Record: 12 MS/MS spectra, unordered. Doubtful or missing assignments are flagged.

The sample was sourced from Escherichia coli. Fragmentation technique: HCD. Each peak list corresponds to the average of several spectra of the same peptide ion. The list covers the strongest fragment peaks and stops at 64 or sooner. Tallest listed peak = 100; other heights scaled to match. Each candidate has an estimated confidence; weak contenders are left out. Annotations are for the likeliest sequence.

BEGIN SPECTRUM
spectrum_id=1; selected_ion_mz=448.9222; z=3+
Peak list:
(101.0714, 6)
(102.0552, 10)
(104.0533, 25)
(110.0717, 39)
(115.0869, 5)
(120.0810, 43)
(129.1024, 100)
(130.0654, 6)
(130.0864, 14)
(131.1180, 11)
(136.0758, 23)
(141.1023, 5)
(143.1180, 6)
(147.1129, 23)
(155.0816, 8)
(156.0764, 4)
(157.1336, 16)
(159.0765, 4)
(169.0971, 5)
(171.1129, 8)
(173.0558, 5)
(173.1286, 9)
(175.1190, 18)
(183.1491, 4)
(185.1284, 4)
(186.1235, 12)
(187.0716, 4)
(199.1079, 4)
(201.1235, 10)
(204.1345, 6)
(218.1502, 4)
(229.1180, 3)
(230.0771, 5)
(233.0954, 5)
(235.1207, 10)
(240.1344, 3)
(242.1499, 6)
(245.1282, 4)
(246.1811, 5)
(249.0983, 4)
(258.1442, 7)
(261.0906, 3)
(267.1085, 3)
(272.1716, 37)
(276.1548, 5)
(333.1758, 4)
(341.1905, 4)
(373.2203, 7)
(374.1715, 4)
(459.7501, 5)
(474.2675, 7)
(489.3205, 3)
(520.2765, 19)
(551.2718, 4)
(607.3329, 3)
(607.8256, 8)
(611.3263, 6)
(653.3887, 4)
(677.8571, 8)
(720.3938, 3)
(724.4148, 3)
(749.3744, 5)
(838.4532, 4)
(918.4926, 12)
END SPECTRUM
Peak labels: {"immonium Q": 101.0714, "immonium E": 102.0552, "immonium F": 120.0810, "y1-H2O": 129.1024, "y1-NH3": 130.0864, "y1": 147.1129, "b2": 242.1499, "y2-H2O": 258.1442, "y2": 276.1548, "internal PFE": 374.1715, "y8²⁺": 459.7501, "y4": 520.2765, "y11-NH3²⁺": 607.8256, "y6": 720.3938, "y8": 918.4926}
Interpretation: LQGKPTSLPFEK (confidence 99%)

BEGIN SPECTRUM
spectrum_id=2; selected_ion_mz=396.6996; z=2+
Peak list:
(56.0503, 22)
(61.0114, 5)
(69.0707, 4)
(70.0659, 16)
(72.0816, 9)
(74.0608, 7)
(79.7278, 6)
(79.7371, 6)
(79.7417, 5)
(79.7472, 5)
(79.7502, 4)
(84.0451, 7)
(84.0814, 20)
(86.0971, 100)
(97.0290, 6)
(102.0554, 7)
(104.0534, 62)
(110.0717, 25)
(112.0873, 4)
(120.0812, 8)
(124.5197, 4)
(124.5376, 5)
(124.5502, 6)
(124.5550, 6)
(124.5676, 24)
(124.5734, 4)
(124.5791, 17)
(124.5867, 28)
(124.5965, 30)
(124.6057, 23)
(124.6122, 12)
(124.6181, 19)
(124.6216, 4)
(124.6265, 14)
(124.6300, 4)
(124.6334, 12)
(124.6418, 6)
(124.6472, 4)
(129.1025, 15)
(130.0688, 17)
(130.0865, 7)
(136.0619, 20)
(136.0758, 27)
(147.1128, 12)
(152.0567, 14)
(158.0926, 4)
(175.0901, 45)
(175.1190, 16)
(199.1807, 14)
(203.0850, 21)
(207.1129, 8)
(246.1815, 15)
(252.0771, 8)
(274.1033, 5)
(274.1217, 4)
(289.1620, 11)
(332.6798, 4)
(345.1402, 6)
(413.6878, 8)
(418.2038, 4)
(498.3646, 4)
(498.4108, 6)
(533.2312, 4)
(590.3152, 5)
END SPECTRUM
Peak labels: {"immonium V": 72.0816, "immonium E-H2O": 84.0451, "immonium K-NH3": 84.0814, "immonium E": 102.0554, "immonium M": 104.0534, "y1-H2O": 129.1025, "y1-NH3": 130.0865, "y1": 147.1128, "a2": 175.0901, "b2": 203.0850, "y2": 246.1815, "internal SGE": 274.1033, "b3": 274.1217, "internal ASGE": 345.1402, "y6": 590.3152}
Interpretation: MAASGEVK (confidence 99%)

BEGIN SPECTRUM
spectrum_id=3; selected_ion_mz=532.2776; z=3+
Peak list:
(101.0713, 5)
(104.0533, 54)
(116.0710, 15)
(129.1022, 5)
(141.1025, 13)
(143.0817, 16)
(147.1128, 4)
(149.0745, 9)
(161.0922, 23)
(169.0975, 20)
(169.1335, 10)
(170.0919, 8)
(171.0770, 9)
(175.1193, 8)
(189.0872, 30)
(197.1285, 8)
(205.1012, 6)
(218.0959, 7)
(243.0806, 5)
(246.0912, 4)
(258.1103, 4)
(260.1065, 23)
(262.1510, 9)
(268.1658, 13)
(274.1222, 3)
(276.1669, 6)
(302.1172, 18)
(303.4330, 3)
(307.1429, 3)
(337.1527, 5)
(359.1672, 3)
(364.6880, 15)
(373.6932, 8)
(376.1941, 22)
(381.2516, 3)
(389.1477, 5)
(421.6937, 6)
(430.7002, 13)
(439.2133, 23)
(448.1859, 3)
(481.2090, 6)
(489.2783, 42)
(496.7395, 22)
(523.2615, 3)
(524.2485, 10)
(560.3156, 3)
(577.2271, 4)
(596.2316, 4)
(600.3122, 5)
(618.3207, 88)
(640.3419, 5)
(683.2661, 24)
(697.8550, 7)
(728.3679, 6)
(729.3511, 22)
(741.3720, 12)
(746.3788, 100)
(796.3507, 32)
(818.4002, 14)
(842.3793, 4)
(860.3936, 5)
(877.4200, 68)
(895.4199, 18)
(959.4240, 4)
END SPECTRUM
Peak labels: {"immonium Q": 101.0713, "y1": 175.1193, "y4": 560.3156, "y10²⁺": 640.3419, "y11²⁺": 697.8550, "y12²⁺": 741.3720}
Interpretation: LSDAYRITDKQER (confidence 90%)

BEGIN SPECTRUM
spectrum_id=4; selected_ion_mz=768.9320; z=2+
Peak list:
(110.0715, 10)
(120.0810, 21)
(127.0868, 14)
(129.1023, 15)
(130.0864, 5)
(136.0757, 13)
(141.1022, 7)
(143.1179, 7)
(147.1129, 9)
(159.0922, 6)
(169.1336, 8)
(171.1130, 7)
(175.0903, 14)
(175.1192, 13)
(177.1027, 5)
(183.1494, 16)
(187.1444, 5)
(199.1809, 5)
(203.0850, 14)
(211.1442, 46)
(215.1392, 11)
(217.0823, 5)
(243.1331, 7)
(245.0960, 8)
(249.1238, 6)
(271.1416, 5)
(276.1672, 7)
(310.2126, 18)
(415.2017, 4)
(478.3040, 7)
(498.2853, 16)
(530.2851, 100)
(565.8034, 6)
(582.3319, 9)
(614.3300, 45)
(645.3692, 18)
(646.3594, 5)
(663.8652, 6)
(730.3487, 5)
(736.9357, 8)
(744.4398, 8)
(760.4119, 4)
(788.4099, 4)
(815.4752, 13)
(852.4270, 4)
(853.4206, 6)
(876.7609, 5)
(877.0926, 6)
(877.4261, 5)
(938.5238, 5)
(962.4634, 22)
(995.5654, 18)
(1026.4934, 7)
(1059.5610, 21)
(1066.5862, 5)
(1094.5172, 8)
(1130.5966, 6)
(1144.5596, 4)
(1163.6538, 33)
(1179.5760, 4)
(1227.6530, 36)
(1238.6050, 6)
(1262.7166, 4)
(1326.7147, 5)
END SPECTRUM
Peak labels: {"internal AV-CO": 143.1179, "internal AV": 171.1130, "y1": 175.1192, "a2": 183.1494, "b2": 211.1442, "internal PM[Oxidation]": 245.0960, "y2": 276.1672, "b3": 310.2126, "internal PM[Oxidation]AV": 415.2017, "b5": 478.3040, "y10-CH4SO²⁺": 498.2853, "y10²⁺": 530.2851, "y11²⁺": 565.8034, "y12-CH4SO²⁺": 582.3319, "y12²⁺": 614.3300, "y6": 645.3692, "y13²⁺": 663.8652, "precursor-CH4SO²⁺": 736.9357, "y7": 744.4398, "y8": 815.4752, "y10-CH4SO": 995.5654, "y10": 1059.5610, "y11": 1130.5966, "y12-CH4SO": 1163.6538, "y12": 1227.6530, "y13-CH4SO": 1262.7166, "y13": 1326.7147}
Interpretation: LPVPAPM[Oxidation]AVGAIQTR (confidence 99%)

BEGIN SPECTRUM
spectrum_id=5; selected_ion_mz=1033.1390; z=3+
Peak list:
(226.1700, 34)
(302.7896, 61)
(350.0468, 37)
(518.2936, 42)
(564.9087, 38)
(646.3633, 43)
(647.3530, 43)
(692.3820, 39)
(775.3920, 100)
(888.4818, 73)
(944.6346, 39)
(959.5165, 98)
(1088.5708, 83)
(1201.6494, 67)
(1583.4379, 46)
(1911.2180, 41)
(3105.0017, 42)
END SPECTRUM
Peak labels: {"y6": 518.2936, "y7": 646.3633, "y14-H2O²⁺": 692.3820, "y8": 775.3920, "y9": 888.4818, "y10": 959.5165, "y11": 1088.5708, "y12": 1201.6494}
Interpretation: LNDAC[Carbamidomethyl]C[Carbamidomethyl]GTAHSSVYC[Carbamidomethyl]SILEALEQGASGVK (confidence 90%)

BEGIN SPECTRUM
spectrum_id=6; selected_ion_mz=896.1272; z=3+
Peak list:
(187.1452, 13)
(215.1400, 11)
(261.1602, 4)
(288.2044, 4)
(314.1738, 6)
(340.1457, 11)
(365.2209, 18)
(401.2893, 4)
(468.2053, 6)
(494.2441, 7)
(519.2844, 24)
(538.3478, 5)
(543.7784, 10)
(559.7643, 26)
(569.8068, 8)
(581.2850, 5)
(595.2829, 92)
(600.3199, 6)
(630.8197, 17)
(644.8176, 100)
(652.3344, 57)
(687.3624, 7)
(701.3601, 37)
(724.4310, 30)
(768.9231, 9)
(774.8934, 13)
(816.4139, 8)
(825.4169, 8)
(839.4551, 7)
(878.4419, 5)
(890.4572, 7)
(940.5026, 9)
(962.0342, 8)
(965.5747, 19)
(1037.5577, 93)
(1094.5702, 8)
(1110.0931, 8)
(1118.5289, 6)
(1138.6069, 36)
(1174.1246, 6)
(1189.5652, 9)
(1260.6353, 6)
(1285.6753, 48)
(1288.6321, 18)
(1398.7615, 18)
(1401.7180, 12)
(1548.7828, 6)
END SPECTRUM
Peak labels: {"internal IF": 261.1602, "y2": 288.2044, "internal LEA": 314.1738, "b3": 340.1457, "y3": 401.2893, "b4": 468.2053, "y8²⁺": 519.2844, "y4": 538.3478, "b9²⁺": 559.7643, "y9²⁺": 569.8068, "b10²⁺": 595.2829, "b11²⁺": 644.8176, "b12²⁺": 701.3601, "y5": 724.4310, "b13²⁺": 774.8934, "b14-H2O²⁺": 816.4139, "b14²⁺": 825.4169, "y6": 839.4551, "precursor-NH3³⁺": 890.4572, "y7": 940.5026, "y8": 1037.5577, "y18²⁺": 1110.0931, "b9": 1118.5289, "y9": 1138.6069, "y19²⁺": 1174.1246, "b10": 1189.5652, "a11": 1260.6353, "y10": 1285.6753, "b11": 1288.6321, "y11": 1398.7615, "b12": 1401.7180, "b13": 1548.7828}
Interpretation: MAHQHDRLEAVIFTPTDWHLLR (confidence 99%)

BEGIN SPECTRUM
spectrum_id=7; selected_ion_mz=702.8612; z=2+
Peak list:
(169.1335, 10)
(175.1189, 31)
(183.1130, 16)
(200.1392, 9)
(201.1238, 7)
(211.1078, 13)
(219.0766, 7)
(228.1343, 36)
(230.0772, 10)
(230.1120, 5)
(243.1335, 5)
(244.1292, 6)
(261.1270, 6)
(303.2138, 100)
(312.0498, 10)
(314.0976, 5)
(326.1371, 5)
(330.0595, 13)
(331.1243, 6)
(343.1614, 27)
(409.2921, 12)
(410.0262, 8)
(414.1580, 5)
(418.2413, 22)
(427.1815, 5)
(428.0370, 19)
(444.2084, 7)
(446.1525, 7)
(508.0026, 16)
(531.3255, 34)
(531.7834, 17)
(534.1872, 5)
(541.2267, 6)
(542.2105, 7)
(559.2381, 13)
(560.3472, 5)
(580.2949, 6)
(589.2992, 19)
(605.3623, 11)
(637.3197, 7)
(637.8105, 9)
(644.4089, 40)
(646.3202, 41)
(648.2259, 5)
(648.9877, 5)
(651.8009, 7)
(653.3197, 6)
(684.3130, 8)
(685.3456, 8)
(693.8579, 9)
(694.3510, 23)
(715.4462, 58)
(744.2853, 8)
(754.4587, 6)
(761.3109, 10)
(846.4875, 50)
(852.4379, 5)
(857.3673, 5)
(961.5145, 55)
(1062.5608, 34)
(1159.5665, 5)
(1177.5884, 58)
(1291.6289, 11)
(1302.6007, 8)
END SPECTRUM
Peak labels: {"y1": 175.1189, "a2": 200.1392, "b2-NH3": 211.1078, "b2": 228.1343, "internal ND": 230.0772, "internal DK": 244.1292, "y2": 303.2138, "b3-NH3": 326.1371, "internal NDT": 331.1243, "b3": 343.1614, "y3": 418.2413, "b4-NH3": 427.1815, "b4": 444.2084, "internal NDTD": 446.1525, "y4": 531.3255, "y9²⁺": 531.7834, "b5-H2O": 541.2267, "b5-NH3": 542.2105, "b5": 559.2381, "y10-H2O²⁺": 580.2949, "y10²⁺": 589.2992, "y11-H2O²⁺": 637.3197, "y11-NH3²⁺": 637.8105, "y5": 644.4089, "y11²⁺": 646.3202, "precursor-H2O²⁺": 693.8579, "precursor-NH3²⁺": 694.3510, "y6": 715.4462, "b7-NH3": 744.2853, "b7": 761.3109, "y7": 846.4875, "b8-NH3": 857.3673, "y8": 961.5145, "y9": 1062.5608, "y10": 1177.5884, "y11": 1291.6289}
Interpretation: LNDTDMAIIDKR (confidence 99%)

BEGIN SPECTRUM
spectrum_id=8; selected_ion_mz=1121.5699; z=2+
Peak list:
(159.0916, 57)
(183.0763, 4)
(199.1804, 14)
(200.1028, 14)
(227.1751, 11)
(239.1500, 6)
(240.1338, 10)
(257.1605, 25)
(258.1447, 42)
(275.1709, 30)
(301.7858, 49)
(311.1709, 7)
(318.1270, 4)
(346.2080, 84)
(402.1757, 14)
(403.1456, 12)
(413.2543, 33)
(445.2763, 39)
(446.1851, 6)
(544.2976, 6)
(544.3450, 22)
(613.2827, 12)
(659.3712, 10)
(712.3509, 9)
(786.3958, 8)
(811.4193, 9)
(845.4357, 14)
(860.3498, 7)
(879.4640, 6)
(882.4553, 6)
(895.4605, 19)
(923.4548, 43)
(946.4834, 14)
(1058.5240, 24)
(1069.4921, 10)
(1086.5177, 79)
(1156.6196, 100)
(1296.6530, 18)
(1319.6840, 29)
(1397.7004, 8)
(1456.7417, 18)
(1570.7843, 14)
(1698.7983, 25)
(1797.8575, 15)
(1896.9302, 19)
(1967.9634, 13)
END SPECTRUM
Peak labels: {"immonium W": 159.0916, "a2": 199.1804, "internal AQ": 200.1028, "b2": 227.1751, "y2-H2O": 257.1605, "y2-NH3": 258.1447, "y2": 275.1709, "internal WM": 318.1270, "y3": 346.2080, "internal TGED": 403.1456, "b3": 413.2543, "y4": 445.2763, "internal WMQ": 446.1851, "b4": 544.2976, "y5": 544.3450, "internal PLTGED": 613.2827, "y6": 659.3712, "b6": 786.3958, "y8": 845.4357, "a7": 895.4605, "b7": 923.4548, "y9": 946.4834, "a8": 1058.5240, "b8-NH3": 1069.4921, "b8": 1086.5177, "y11": 1156.6196, "b10": 1296.6530, "y12": 1319.6840, "b11": 1397.7004, "y13": 1456.7417, "y14": 1570.7843, "b14": 1698.7983, "b15": 1797.8575, "b16": 1896.9302, "b17": 1967.9634}
Interpretation: LLWMQNHYPLTGEDVVAQK (confidence 99%)

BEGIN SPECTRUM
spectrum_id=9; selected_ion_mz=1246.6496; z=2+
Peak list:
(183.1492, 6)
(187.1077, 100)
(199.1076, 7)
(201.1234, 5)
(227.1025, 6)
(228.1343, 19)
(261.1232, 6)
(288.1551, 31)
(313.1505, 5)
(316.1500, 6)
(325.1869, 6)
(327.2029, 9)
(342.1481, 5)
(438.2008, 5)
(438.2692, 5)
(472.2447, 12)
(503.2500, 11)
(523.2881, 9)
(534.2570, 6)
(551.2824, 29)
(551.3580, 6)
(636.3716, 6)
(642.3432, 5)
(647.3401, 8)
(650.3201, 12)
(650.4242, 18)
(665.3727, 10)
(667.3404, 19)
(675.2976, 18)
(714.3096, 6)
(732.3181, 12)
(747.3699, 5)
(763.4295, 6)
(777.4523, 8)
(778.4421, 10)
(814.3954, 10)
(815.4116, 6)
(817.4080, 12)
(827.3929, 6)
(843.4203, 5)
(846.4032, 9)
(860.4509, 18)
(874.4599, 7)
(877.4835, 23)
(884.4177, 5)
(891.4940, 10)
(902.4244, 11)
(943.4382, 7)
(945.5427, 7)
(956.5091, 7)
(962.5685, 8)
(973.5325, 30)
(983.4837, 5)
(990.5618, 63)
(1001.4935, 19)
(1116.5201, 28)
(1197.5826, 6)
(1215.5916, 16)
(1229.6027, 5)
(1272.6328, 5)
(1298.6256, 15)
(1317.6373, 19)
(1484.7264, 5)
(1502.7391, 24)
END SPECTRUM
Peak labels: {"y2": 187.1077, "internal TP": 199.1076, "internal VT": 201.1234, "internal PE": 227.1025, "b2": 228.1343, "internal PY": 261.1232, "y3": 288.1551, "internal DVT": 316.1500, "internal NPI": 325.1869, "b3": 327.2029, "internal PENP": 438.2008, "internal NPII": 438.2692, "internal PYIE": 503.2500, "internal PENPI": 551.2824, "b6-NH3": 650.3201, "b6": 667.3404, "internal PYIEGD": 675.2976, "b7-NH3": 747.3699, "b8-NH3": 860.4509, "b8": 877.4835, "a9": 962.5685, "b9-NH3": 973.5325, "b9": 990.5618, "y15-H2O": 1484.7264, "y15": 1502.7391}
Interpretation: LNVPENPIIPYIEGDGIGVDVTPA (confidence 90%)

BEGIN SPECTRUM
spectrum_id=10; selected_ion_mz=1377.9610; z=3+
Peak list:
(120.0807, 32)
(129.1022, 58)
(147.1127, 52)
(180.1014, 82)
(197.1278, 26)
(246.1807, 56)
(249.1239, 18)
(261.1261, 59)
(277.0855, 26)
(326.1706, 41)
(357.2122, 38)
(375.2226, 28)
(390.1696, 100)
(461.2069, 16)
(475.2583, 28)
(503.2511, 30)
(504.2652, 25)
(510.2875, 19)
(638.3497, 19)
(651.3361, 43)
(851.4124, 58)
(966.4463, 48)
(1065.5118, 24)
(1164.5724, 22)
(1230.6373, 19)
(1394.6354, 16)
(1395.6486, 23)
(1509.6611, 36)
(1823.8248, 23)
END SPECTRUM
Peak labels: {"immonium F": 120.0807, "y1-H2O": 129.1022, "y1": 147.1127, "b2-CH4SO": 197.1278, "y2": 246.1807, "b2": 261.1261, "internal M[Oxidation]E": 277.0855, "y5²⁺": 326.1706, "y3-H2O": 357.2122, "y3": 375.2226, "b3": 390.1696, "internal M[Oxidation]EIA": 461.2069, "a4": 475.2583, "b4": 503.2511, "y4": 504.2652, "b5-CH4SO": 510.2875, "b6-CH4SO": 638.3497, "y5": 651.3361, "y7": 851.4124, "y8": 966.4463, "y9": 1065.5118, "y10": 1164.5724, "b11-CH4SO": 1230.6373, "y12": 1394.6354, "y12 13C": 1395.6486, "y13": 1509.6611, "y16": 1823.8248}
Interpretation: LM[Oxidation]EIAQQQHAQQQTAGADASANN[Deamidated]AKDDDVVDAEFEEVK (confidence 55%) or LM[Oxidation]EIAQQQHAQQQTAGADASAN[Deamidated]NAKDDDVVDAEFEEVK (confidence 35%)

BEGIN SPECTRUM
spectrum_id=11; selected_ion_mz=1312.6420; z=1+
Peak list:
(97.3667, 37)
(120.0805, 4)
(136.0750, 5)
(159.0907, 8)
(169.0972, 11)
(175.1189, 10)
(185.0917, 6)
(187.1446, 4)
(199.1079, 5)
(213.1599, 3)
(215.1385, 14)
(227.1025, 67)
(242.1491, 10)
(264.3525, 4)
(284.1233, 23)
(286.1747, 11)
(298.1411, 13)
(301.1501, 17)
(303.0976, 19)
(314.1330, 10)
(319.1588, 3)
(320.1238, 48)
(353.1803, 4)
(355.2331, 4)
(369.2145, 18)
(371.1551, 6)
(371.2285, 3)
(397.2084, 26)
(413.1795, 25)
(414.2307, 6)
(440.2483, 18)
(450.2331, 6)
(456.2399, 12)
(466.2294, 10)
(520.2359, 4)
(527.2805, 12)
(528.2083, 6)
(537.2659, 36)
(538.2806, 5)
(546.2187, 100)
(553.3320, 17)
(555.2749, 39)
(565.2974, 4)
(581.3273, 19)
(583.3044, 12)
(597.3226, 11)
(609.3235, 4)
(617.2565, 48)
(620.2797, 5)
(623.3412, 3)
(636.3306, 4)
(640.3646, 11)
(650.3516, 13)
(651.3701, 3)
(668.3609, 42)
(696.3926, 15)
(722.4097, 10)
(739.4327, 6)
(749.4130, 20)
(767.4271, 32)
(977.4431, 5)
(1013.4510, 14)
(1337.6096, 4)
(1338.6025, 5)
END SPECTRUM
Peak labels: {"immonium W": 159.0907, "b2": 213.1599, "internal GLA": 242.1491, "internal PEG": 284.1233, "internal APE": 298.1411, "internal SPE": 314.1330, "y2": 320.1238, "internal SPEG": 371.1551, "internal PEGL": 397.2084, "internal PEW": 413.1795, "y4-H2O": 528.2083, "y4": 546.2187, "b6-H2O": 565.2974, "b6": 583.3044, "y5": 617.2565, "b7": 696.3926, "a8": 739.4327, "b8-H2O": 749.4130, "b8": 767.4271, "y9": 1013.4510}
Interpretation: LVSPEGLAPEWD (confidence 99%)

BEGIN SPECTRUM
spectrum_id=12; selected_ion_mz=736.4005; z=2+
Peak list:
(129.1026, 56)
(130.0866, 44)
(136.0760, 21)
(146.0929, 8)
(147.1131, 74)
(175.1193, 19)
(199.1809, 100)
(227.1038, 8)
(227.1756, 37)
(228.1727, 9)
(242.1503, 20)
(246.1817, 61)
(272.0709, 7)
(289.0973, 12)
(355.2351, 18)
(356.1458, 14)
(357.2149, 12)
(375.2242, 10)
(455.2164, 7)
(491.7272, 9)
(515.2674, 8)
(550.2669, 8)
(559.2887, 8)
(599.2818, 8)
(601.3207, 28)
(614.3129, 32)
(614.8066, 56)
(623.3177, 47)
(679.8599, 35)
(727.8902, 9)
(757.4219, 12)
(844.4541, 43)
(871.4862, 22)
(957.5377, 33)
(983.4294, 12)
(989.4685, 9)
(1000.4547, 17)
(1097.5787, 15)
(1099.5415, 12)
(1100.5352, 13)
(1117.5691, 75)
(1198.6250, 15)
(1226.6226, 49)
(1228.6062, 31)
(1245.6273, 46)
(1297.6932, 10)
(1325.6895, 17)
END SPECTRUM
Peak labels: {"y1-H2O": 129.1026, "y1-NH3": 130.0866, "y1": 147.1131, "a2": 199.1809, "internal PE": 227.1038, "b2": 227.1756, "y2-H2O": 228.1727, "internal LQ": 242.1503, "y2": 246.1817, "internal QC[Carbamidomethyl]": 289.0973, "b3": 355.2351, "internal PEE": 356.1458, "y3-H2O": 357.2149, "y3": 375.2242, "internal PEEV": 455.2164, "b4": 515.2674, "y9²⁺": 559.2887, "y5": 601.3207, "y10-H2O²⁺": 614.3129, "y10-NH3²⁺": 614.8066, "y10²⁺": 623.3177, "y11²⁺": 679.8599, "precursor-NH3²⁺": 727.8902, "y6": 757.4219, "y7": 844.4541, "b7": 871.4862, "y8": 957.5377, "b9": 1097.5787, "y9-NH3": 1100.5352, "y9": 1117.5691, "a10": 1198.6250, "b10": 1226.6226, "y10-NH3": 1228.6062, "y10": 1245.6273, "a11": 1297.6932, "b11": 1325.6895}
Interpretation: LLQC[Carbamidomethyl]LSRPEEVK (confidence 99%)